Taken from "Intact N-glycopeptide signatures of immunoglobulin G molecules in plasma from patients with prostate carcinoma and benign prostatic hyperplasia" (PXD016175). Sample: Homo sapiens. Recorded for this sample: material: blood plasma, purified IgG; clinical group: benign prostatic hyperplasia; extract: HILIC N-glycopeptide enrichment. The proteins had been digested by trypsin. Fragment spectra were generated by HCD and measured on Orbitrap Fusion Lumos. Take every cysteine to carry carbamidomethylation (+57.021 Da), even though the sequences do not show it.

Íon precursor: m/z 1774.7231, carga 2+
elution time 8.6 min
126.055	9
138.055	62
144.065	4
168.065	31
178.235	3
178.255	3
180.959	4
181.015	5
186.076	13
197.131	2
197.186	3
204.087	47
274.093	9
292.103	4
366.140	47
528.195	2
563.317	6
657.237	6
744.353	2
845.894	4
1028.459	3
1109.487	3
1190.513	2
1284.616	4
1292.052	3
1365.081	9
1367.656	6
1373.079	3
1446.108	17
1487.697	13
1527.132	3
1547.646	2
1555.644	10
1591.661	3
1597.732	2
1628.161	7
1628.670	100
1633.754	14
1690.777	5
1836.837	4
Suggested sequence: no confident match